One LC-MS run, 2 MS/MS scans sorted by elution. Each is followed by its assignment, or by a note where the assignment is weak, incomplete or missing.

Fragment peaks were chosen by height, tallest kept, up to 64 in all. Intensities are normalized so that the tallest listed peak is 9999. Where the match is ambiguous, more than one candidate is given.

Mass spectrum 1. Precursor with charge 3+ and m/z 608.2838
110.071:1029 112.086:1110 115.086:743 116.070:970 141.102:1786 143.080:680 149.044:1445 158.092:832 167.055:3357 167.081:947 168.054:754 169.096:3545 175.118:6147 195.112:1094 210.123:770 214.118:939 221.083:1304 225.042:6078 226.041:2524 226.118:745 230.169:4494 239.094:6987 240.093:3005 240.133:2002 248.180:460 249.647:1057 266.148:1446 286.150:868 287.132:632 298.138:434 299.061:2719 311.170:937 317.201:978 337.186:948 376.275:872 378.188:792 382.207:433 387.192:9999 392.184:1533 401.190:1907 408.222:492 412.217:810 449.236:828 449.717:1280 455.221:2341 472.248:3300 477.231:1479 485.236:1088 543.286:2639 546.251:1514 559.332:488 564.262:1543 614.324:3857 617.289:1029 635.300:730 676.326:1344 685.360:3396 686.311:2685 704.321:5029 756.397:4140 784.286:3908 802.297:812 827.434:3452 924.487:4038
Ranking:
- (+229.16)-SC(+57.02)SAS(+79.97)PPAAAAAPAER: very high
Labelled peaks: imm(R-NH3) 112.086 | AA-CO internal 115.086 | PA-CO internal 141.102 | AA internal 143.080 | y1-NH3 158.092 | PA internal 169.096 | y1 175.118 | PP internal 195.112 | AAA internal 214.118 | whole tag 230.169 | PAA internal 240.133 | PPA internal 266.148 | y2-H2O 286.150 | y2-NH3 287.132 | PAE internal 298.138 | PAAA internal 311.170 | b1 317.201 | PPAA internal 337.186 | PAAAA internal 382.207 | PPAAA internal 408.222 | a2 449.236 | y4-NH3 455.221 | y4 472.248 | b2 477.231 | y5 543.286 | b3-H2O 546.251 | b3 564.262 | y6 614.324 | b4-H2O 617.289 | b4 635.300 | y7 685.360 | b5-H3PO4 704.321 | y8 756.397 | b5-H2O 784.286 | b5 802.297 | y9 827.434 | y10 924.487

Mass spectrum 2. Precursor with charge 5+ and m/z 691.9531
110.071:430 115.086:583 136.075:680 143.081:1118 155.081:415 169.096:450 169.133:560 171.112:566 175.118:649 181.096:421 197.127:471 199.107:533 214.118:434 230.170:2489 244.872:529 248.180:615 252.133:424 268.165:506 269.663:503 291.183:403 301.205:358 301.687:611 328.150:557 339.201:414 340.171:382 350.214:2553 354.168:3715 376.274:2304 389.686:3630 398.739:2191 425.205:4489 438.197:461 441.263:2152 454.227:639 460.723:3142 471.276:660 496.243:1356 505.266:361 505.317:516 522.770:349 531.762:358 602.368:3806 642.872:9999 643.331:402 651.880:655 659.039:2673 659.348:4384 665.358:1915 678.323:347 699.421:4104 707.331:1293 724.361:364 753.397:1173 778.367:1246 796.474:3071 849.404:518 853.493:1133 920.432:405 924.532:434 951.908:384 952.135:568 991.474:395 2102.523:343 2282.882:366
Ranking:
- (+229.16)-QAT(+79.97)PAAAAAAAAPAAATAGGGAEAGAGAEGGGRPAK(+229.16): low
Labelled peaks: whole tag 230.170 | y7^3 291.183 | y1 376.274 | b4 707.331 | b5 778.367 | b6 849.404 | b7 920.432 | b8 991.474

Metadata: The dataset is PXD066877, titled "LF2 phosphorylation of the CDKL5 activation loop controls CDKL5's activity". Source species: Chlamydomonas reinhardtii. Flagella proteins separated by SDS-PAGE, in-gel trypsin digestion, TMT 6-plex labelling, high-pH reversed-phase fractionation (8 fractions) or Fe-NTA phosphopeptide enrichment; nanoLC C18 on Q Exactive Plus or Orbitrap Fusion. The sample: method: TMT 6-plex, Q Exactive Plus. Enzymatic digestion was performed using trypsin. Fragmentation was carried out by HCD.